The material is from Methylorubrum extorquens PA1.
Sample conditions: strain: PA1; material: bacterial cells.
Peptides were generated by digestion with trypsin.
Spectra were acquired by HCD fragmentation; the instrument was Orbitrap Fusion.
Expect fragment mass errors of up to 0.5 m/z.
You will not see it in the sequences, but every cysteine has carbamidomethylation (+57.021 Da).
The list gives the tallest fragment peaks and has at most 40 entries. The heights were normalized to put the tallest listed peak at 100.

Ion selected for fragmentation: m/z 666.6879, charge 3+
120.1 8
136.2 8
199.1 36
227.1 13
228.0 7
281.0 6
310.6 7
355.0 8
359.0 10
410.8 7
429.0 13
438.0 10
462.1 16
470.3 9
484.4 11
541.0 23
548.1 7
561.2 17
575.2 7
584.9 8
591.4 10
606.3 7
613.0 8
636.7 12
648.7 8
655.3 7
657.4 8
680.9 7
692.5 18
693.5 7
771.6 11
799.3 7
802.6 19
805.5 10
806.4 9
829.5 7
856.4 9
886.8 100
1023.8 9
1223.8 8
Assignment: ILPAKDHAEAFLMVETGR
Confidence: high
Modifications: none | Calculated mass: 1997.0404 Da | Intensity explained: 54% | Residues the ladder does not order: P3-A4, K5-D6, A8-E9, A10-F11, E15-R18
Assignments:
| m/z | ion |
|---|---|
| 886.8 | y16++ |
| 199.1 | a2 |
| 802.6 | y14++ |
| 692.5 | y6 |
| 561.2 | y5 |
| 462.1 | y4 |
| 227.1 | b2 |
| 805.5 | y7 |
| 591.4 | y16+++ |
| 1023.8 | y9 |
| 120.1 | immonium F |
| 1223.8 | y11 |
| 693.5 | y6 13C |
| 680.9 | y12++ |